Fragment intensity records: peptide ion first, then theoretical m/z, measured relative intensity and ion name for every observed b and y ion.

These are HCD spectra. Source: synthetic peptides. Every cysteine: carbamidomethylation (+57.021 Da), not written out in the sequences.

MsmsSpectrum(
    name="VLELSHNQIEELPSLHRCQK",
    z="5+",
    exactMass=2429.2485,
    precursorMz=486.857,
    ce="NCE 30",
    MZ=np.array([147.113, 213.160, 342.515, 364.685, 421.227, 461.243, 464.743, 466.238, 513.269, 517.785, 569.811, 582.306, 591.303, 634.332, 698.854, 728.362, 755.396, 841.446, 921.479, 928.478, 1025.531, 1034.563, 1163.605]),
    intensity=np.array([139, 185, 182, 29, 88, 113, 281, 116, 1000, 37, 99, 54, 49, 89, 138, 108, 36, 59, 121, 53, 62, 52, 43]),
    annotation=["y1", "b2", "y8^3", "y5^2", "y6^2", "b8^2", "y7^2", "y11^3", "y8^2", "b9^2", "y9^2", "b10^2", "y4", "y10^2", "y11^2", "y5", "y12^2", "y6", "b8", "y7", "y8", "b9", "b10"]
)

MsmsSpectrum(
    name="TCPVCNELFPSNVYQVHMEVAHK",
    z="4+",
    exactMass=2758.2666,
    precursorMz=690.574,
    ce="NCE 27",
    MZ=np.array([147.113, 262.086, 284.172, 458.207, 546.940, 595.963, 618.237, 621.308, 670.843, 727.864, 732.280, 771.380, 819.906, 833.403, 851.419, 861.323, 893.441, 949.983, 950.488, 974.407, 1078.546, 1121.475, 1241.609]),
    intensity=np.array([88, 127, 28, 94, 305, 109, 35, 39, 57, 81, 41, 121, 1000, 77, 68, 283, 351, 86, 138, 153, 47, 43, 37]),
    annotation=["y1", "b2", "y2", "b4", "y14^3", "y15^3", "b5", "y10^2", "y11^2", "y12^2", "b6", "y13^2", "y14^2", "y21^3", "y7", "b7", "y15^2", "y16^2", "y8", "b8", "y9", "b9", "y10"]
)

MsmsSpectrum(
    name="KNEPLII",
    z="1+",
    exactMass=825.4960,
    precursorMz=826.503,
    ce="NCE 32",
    MZ=np.array([243.145, 245.186, 358.270, 372.188, 455.323, 469.241, 582.325, 584.365, 695.409]),
    intensity=np.array([207, 431, 45, 1000, 768, 95, 468, 79, 815]),
    annotation=["b2", "y2", "y3", "b3", "y4", "b4", "b5", "y5", "b6"]
)

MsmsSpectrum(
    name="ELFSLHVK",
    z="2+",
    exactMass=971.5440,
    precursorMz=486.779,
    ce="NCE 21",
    MZ=np.array([147.113, 243.134, 246.181, 365.716, 383.240, 422.258, 583.356, 730.425]),
    intensity=np.array([341, 456, 129, 245, 138, 158, 448, 1000]),
    annotation=["y1", "b2", "y2", "y6^2", "y3", "y7^2", "y5", "y6"]
)

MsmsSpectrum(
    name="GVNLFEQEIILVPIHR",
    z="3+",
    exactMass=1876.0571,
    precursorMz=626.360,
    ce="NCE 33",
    MZ=np.array([157.097, 175.119, 261.661, 271.140, 311.195, 312.178, 384.224, 424.279, 425.262, 522.315, 531.293, 609.372, 621.383, 660.335, 673.893, 734.467, 747.427, 788.394, 803.969, 847.551, 860.991, 917.436, 960.635, 1030.520, 1089.678, 1143.604, 1217.736, 1346.779]),
    intensity=np.array([161, 89, 130, 381, 25, 59, 61, 14, 28, 1000, 17, 11, 315, 8, 21, 393, 43, 12, 11, 360, 17, 37, 128, 41, 101, 17, 47, 26]),
    annotation=["b2", "y1", "y4^2", "b3", "y5^2", "y2", "b4", "y7^2", "y3", "y4", "b5", "y10^2", "y5", "b6", "y11^2", "y6", "y12^2", "b7", "y13^2", "y7", "y14^2", "b8", "y8", "b9", "y9", "b10", "y10", "y11"]
)

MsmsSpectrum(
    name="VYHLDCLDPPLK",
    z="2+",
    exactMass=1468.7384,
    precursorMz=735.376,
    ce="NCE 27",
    MZ=np.array([147.113, 260.197, 263.139, 357.250, 400.198, 454.302, 508.729, 513.282, 557.255, 569.329, 604.311, 605.782, 628.309, 662.324, 682.413, 685.842, 788.340, 842.444, 901.424, 957.471, 1016.451, 1070.555, 1113.503, 1207.614, 1323.640]),
    intensity=np.array([27, 8, 13, 42, 218, 1000, 5, 63, 13, 13, 295, 7, 46, 6, 8, 65, 24, 27, 22, 108, 471, 120, 9, 39, 11]),
    annotation=["y1", "y2", "b2", "y3", "b3", "y4", "b8^2", "b4", "b9^2", "y5", "y10^2", "b10^2", "b5", "b11^2", "y6", "y11^2", "b6", "y7", "b7", "y8", "b8", "y9", "b9", "y10", "b11"]
)

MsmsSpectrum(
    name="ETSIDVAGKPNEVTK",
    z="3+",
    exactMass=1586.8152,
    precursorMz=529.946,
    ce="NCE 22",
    MZ=np.array([147.113, 231.098, 344.187, 408.235, 436.745, 472.264, 521.798, 579.312, 635.854, 645.309, 679.370, 687.367, 729.894]),
    intensity=np.array([22, 42, 28, 13, 125, 513, 224, 1000, 122, 12, 332, 60, 31]),
    annotation=["y1", "b2", "y6^2", "y7^2", "y8^2", "y9^2", "y10^2", "y11^2", "y12^2", "b6", "y13^2", "y6", "y14^2"]
)

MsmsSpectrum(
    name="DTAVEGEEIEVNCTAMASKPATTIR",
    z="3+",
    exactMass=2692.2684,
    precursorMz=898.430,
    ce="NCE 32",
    MZ=np.array([175.119, 217.082, 288.119, 288.203, 387.187, 490.298, 516.230, 658.388, 702.294, 704.358, 761.379, 786.483, 810.913, 873.515, 875.435, 931.977, 944.552, 996.498, 1061.019, 1075.593, 1089.530, 1146.630, 1154.051, 1247.678, 1407.708, 1521.751, 1620.820, 1749.862]),
    intensity=np.array([529, 152, 817, 62, 314, 81, 50, 1000, 64, 83, 230, 198, 235, 359, 386, 213, 438, 159, 62, 410, 265, 264, 288, 238, 210, 356, 126, 75]),
    annotation=["y1", "b2", "b3", "y2", "b4", "y4", "b5", "y6", "b7", "y13^2", "y14^2", "y7", "y15^2", "y8", "y16^2", "y17^2", "y9", "y18^2", "y19^2", "y10", "y20^2", "y11", "y21^2", "y12", "y13", "y14", "y15", "y16"]
)

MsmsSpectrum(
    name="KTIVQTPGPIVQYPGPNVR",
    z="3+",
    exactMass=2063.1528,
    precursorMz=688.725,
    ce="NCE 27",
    MZ=np.array([175.119, 320.182, 401.714, 461.771, 518.313, 542.305, 567.848, 631.877, 639.357, 697.383, 713.409, 802.421, 825.483, 930.479, 1029.548, 1035.620, 1134.688]),
    intensity=np.array([71, 256, 47, 121, 157, 123, 77, 82, 1000, 60, 77, 260, 81, 179, 78, 98, 71]),
    annotation=["y1", "y6^2", "y7^2", "b9^2", "b10^2", "y5", "b11^2", "b12^2", "y6", "y13^2", "b13^2", "y7", "b8", "y8", "y9", "b10", "b11"]
)

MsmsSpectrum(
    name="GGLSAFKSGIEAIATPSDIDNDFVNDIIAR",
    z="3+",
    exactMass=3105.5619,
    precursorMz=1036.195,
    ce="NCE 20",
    MZ=np.array([175.119, 228.134, 246.156, 315.166, 359.240, 386.203, 472.324, 524.277, 533.272, 559.796, 587.351, 588.804, 616.338, 651.856, 661.367, 701.394, 702.380, 748.399, 750.906, 794.422, 800.462, 805.420, 851.936, 852.415, 902.939, 908.478, 918.504, 938.458, 947.531, 965.991, 995.000, 1023.013, 1030.518, 1047.547, 1062.558, 1080.526, 1118.584, 1154.061, 1176.601, 1203.595, 1231.668, 1260.616, 1287.656, 1291.628, 1302.705, 1361.190, 1374.672, 1403.753, 1431.214, 1466.732, 1519.739, 1606.771, 1703.823, 1804.871, 1875.908]),
    intensity=np.array([57, 10, 154, 18, 141, 29, 44, 51, 43, 278, 40, 9, 240, 288, 31, 171, 376, 20, 10, 13, 102, 15, 32, 1000, 318, 42, 68, 84, 99, 13, 39, 24, 667, 47, 62, 24, 214, 12, 109, 34, 199, 15, 19, 209, 161, 16, 20, 323, 16, 12, 39, 27, 418, 67, 37]),
    annotation=["y1", "b3", "y2", "b4", "y3", "b5", "y4", "b11^2", "b6", "b12^2", "y5", "y10^2", "b13^2", "b14^2", "b7", "y6", "b15^2", "b8", "b16^2", "b17^2", "y7", "b9", "b18^2", "y15^2", "y16^2", "b19^2", "b10", "y17^2", "y8", "b20^2", "y18^2", "b21^2", "y19^2", "b11", "y9", "b22^2", "b12", "b23^2", "y10", "b24^2", "b13", "b25^2", "y24^2", "y11", "b14", "y25^2", "b27^2", "b15", "b28^2", "b29^2", "y13", "y14", "y15", "y16", "y17"]
)

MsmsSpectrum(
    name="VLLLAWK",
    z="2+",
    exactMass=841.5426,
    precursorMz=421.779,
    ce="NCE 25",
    MZ=np.array([147.113, 213.160, 315.702, 326.244, 333.192, 372.244, 404.229, 439.328, 510.365, 517.313, 630.397, 743.481]),
    intensity=np.array([28, 392, 23, 52, 99, 17, 133, 5, 2, 230, 1000, 242]),
    annotation=["y1", "b2", "y5^2", "b3", "y2", "y6^2", "y3", "b4", "b5", "y4", "y5", "y6"]
)

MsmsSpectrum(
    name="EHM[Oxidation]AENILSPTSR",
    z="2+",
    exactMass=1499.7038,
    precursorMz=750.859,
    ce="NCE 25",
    MZ=np.array([175.119, 267.109, 414.144, 460.251, 485.181, 547.283, 614.224, 660.367, 686.338, 728.267, 773.452, 841.351, 887.495, 954.435, 1016.537, 1041.467, 1087.574, 1234.610]),
    intensity=np.array([31, 714, 258, 726, 51, 1000, 129, 665, 380, 67, 220, 234, 476, 257, 398, 247, 742, 777]),
    annotation=["y1", "b2", "b3", "y4", "b4", "y5", "b5", "y6", "y12^2", "b6", "y7", "b7", "y8", "b8", "y9", "b9", "y10", "y11"]
)

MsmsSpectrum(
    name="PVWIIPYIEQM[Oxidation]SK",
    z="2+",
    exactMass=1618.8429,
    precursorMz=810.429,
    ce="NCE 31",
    MZ=np.array([147.113, 197.128, 234.145, 381.180, 383.208, 496.292, 506.244, 509.239, 562.786, 609.376, 638.281, 751.365, 914.429, 1011.482, 1124.566, 1237.650, 1239.677, 1423.729]),
    intensity=np.array([27, 361, 16, 56, 1000, 828, 48, 68, 23, 179, 81, 58, 34, 890, 188, 76, 13, 75]),
    annotation=["y1", "b2", "y2", "y3", "b3", "b4", "y8^2", "y4", "y9^2", "b5", "y5", "y6", "y7", "y8", "y9", "y10", "b10", "y11"]
)